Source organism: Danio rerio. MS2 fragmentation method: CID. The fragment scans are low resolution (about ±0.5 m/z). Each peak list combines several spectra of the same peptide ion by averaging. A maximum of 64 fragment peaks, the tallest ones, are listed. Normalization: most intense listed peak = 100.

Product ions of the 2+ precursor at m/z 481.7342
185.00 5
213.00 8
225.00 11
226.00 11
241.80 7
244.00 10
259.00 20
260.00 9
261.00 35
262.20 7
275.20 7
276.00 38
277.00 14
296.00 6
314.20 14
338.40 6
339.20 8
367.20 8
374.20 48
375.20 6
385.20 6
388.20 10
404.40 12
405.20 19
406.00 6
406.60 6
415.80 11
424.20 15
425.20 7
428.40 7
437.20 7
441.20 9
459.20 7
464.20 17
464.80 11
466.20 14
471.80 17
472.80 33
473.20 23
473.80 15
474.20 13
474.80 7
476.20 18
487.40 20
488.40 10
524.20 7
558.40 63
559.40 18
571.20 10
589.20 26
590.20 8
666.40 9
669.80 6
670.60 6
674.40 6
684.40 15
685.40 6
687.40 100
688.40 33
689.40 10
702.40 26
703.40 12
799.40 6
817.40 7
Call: DC[+57.0215]EALINK (confident)
Modifications: carbamidomethylation on C2
Chemical formula: C39H67N11O15S
Monoisotopic mass: 961.4539 Da
Explained intensity: 58%
Bond coverage: 6 of 7
Stretches of unproven order: N7-K8
Ions assigned: 261.00 y2; 276.00 b2; 374.20 y3; 375.20 y3 13C; 405.20 b3; 424.20 y7^2+; 472.80 p-H2O^2+; 476.20 b4; 487.40 y4; 558.40 y5; 559.40 y5 13C; 571.20 b5-H2O; 589.20 b5; 590.20 b5 13C; 674.40 a6; 684.40 b6-H2O; 685.40 b6-H2O 13C; 687.40 y6; 688.40 y6 13C; 702.40 b6; 703.40 b6 13C; 799.40 b7-NH3